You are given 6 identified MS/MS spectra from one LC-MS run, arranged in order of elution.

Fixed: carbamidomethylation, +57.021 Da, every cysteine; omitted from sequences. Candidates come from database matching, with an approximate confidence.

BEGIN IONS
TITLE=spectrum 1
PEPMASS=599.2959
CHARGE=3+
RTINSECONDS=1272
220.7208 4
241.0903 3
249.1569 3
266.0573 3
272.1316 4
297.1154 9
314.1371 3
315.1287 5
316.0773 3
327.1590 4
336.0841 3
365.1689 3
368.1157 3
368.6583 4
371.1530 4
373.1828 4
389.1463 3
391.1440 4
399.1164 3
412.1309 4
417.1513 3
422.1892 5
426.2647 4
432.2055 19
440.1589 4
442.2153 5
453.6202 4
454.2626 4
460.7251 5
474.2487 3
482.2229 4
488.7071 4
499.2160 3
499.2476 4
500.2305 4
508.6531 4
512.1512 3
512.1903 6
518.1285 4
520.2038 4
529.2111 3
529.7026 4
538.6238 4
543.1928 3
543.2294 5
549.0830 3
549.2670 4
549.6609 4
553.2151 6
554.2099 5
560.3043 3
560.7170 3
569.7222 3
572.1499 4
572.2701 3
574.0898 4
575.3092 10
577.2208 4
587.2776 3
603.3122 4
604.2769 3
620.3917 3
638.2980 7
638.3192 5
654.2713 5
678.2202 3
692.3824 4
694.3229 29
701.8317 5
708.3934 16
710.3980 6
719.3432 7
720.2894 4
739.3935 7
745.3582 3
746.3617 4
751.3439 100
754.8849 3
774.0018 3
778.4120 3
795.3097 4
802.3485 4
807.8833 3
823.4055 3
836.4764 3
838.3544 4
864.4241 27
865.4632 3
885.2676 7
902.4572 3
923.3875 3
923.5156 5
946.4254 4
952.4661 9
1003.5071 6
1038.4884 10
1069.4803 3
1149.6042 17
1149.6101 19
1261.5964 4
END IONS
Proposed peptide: VSTACQPESKPSIYTK
Reliability: 90%
Runners-up: -
PTMs: only the fixed ones; Calculated monoisotopic mass: 1794.8822 Da; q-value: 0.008
Peak annotations:
575.3092: y10 2+
708.3934: y6
719.3432: y12 2+
746.3617: y13-NH3 2+
754.8849: y13 2+
836.4764: y7
923.5156: y8
1149.6101: y10

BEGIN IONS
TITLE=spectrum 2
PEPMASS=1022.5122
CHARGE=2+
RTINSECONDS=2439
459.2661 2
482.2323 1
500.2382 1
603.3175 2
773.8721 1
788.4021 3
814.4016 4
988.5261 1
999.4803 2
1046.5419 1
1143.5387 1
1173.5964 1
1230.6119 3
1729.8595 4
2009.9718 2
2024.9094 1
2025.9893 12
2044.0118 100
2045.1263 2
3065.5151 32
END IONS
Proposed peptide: GGSIGQGSGIGQGSIGQGSNIGR
Reliability: 90%
Runners-up: -
PTMs: none; Calculated monoisotopic mass: 2043.0093 Da; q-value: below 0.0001
Peak annotations:
459.2661: y4
482.2323: b6-H2O
500.2382: b6
603.3175: y6
788.4021: y8
814.4016: b10
988.5261: y10
999.4803: b12
1143.5387: b14
1173.5964: y12
1230.6119: y13
1729.8595: y19
2044.0118: precursor

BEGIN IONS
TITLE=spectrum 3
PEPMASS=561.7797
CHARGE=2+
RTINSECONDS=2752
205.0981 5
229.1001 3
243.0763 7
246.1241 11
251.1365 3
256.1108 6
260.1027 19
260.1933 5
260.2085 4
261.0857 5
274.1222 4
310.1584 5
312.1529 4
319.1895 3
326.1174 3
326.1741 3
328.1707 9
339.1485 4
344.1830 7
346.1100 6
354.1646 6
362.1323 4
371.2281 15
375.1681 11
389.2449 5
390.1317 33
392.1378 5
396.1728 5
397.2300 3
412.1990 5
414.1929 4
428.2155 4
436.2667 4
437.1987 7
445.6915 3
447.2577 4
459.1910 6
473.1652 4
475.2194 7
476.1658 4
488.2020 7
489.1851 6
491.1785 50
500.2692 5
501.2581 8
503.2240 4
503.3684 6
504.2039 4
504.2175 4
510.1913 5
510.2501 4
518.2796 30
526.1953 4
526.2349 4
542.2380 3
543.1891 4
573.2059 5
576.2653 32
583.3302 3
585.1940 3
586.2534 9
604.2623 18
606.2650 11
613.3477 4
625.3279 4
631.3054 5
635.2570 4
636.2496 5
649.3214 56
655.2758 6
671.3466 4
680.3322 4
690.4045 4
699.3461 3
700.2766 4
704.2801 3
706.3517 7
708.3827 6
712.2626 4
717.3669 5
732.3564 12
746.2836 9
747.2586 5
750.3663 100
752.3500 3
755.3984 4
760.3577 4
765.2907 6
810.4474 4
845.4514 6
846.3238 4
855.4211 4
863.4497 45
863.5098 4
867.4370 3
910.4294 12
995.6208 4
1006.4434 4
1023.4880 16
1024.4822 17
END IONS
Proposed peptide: VCLTMEEIK
Reliability: 99%
Runners-up: -
PTMs: only the fixed ones; Calculated monoisotopic mass: 1121.5461 Da; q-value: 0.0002
Peak annotations:
260.1027: b2
260.1933: y2
371.2281: y3-H2O
375.1681: internal CLT
389.2449: y3
390.1317: internal MEE
475.2194: internal LTME
491.1785: internal TMEE
500.2692: y4-H2O
501.2581: y4-NH3
518.2796: y4
631.3054: y5-H2O
649.3214: y5
732.3564: y6-H2O
750.3663: y6
845.4514: y7-H2O
863.4497: y7
1006.4434: y8-NH3
1023.4880: y8
1024.4822: y8 13C

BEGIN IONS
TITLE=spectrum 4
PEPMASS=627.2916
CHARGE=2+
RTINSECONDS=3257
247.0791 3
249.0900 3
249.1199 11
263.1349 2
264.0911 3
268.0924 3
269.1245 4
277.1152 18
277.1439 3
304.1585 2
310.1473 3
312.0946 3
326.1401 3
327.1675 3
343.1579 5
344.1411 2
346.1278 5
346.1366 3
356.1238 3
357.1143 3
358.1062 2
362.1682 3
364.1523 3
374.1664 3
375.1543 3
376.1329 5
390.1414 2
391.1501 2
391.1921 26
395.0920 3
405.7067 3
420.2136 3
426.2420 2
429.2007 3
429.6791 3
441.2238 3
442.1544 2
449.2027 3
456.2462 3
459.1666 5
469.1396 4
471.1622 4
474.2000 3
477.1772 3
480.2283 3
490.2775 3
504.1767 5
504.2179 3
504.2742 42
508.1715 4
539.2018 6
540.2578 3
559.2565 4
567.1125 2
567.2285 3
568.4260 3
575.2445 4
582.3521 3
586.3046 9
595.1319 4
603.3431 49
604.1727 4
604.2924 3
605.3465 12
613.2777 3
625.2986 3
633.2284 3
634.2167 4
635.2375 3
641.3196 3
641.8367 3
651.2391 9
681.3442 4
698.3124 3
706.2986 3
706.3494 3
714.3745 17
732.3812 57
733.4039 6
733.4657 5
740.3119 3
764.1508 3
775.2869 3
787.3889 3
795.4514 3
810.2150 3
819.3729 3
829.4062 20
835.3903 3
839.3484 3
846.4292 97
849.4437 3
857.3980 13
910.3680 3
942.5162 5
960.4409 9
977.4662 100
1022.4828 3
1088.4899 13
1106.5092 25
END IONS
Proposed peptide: FEMNEVLSER
Reliability: 99%
Runners-up: -
PTMs: none; Calculated monoisotopic mass: 1252.5758 Da; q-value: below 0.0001
Peak annotations:
249.1199: a2
277.1152: b2
304.1585: y2
343.1579: internal NEV
374.1664: y3-NH3
390.1414: b3-H2O
391.1921: y3
474.2000: internal MNEV
480.2283: y8-H2O 2+
504.2742: y4
603.3431: y5
633.2284: b5-H2O
634.2167: b5-NH3
651.2391: b5
714.3745: y6-H2O
732.3812: y6
829.4062: y7-NH3
846.4292: y7
960.4409: y8-NH3
977.4662: y8
1088.4899: y9-H2O
1106.5092: y9

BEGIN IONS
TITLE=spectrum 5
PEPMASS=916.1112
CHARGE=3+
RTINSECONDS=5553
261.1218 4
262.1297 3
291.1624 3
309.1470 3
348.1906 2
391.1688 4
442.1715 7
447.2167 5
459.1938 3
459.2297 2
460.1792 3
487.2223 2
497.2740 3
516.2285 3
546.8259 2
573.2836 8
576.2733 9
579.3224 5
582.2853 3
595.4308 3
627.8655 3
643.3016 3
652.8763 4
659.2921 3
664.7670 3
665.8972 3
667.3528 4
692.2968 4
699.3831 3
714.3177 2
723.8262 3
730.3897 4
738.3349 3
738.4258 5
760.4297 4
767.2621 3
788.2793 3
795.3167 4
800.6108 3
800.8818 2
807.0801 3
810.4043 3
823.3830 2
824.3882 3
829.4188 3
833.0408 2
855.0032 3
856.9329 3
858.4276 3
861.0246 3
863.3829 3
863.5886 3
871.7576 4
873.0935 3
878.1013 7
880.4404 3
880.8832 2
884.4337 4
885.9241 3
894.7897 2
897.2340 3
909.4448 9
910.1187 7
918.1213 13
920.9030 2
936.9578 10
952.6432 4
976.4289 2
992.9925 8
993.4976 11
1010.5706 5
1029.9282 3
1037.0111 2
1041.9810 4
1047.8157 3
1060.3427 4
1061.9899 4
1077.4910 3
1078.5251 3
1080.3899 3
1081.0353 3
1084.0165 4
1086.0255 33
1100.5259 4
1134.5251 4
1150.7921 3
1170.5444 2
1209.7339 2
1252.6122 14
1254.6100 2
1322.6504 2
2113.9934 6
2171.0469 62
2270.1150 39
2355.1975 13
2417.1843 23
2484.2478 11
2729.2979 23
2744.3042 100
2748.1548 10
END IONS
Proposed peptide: NQSFVGEITDVHMWDQVLSGSQIR
Reliability: 90%
Runners-up: -
PTMs: none; Calculated monoisotopic mass: 2745.3181 Da; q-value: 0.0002
Peak annotations:
459.1938: b4-H2O
460.1792: b4-NH3
576.2733: b5
760.4297: y7
878.1013: y23 3+
885.9241: y15 2+
992.9925: y17 2+
993.4976: y17 2+ 13C
1041.9810: b18-NH3 2+
1086.0255: y19 2+
1252.6122: y22 2+
2171.0469: y19
2270.1150: y20
2417.1843: y21

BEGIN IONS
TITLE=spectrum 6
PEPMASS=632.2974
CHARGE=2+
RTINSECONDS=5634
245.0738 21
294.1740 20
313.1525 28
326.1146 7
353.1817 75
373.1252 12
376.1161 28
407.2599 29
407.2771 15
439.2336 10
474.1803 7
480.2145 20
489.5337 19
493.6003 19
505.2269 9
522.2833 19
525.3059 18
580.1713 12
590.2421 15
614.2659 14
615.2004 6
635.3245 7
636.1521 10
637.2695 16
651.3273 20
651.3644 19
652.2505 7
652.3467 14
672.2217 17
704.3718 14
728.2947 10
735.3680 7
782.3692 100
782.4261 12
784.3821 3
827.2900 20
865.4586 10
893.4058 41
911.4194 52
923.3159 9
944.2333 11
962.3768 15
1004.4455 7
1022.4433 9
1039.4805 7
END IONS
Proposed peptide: [-17.0265]-QLQEMEDLFK
Reliability: 99%
Runners-up: -
PTMs: cyclisation to pyroglutamate on the N-terminus; Calculated monoisotopic mass: 1262.5853 Da; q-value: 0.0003
Peak annotations:
245.0738: internal ED
294.1740: y2
353.1817: b3
376.1161: internal MED
407.2599: y3
505.2269: internal EDLF
522.2833: y4
651.3273: y5
782.3692: y6
893.4058: y7-H2O
911.4194: y7
1022.4433: y8-NH3
1039.4805: y8

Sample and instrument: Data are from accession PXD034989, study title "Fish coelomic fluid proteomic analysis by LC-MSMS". Proteins were cut into peptides with trypsin. The measurements were made on timsTOF Pro.